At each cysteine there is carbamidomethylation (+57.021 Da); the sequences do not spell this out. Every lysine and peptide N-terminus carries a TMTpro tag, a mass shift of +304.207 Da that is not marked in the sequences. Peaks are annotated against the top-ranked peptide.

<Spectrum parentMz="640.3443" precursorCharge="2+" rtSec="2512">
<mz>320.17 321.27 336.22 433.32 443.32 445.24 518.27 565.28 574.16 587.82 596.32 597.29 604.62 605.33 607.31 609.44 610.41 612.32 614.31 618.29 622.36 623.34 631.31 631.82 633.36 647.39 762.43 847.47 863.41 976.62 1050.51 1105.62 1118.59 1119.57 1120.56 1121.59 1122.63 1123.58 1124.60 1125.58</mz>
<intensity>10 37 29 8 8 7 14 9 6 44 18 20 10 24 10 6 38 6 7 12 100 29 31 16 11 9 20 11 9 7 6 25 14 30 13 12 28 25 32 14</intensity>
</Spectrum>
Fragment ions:
y(4) 518.27
y(5) +E 647.39
y(7) +AE 847.47
b(1) +Q 433.32
b(3) +AE 633.36
b(4) +E 762.43
b(5) +T 863.41
b(6) +L 976.62
b(7) +E 1105.62
a(3) 605.33
p-H2O^2+ 631.31
Rank 1: QAEETLER - 0.99
Modifications: only the fixed ones; Chemical formula: C47[13C]7H91N13[15N]2O20; Matched intensity: 22%; Backbone bonds with an ion: 6 of 7; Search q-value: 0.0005; Neutral mass: 1278.674 Da; Order taken from the database: A2-E3

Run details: Organism: Streptomyces formicae. The sample: material: whole-cell biomass; medium: SFM agar; time: 5 days growth. Digested with trypsin. Instrument: Orbitrap Eclipse, CID. Fragment tolerance: 0.5 m/z.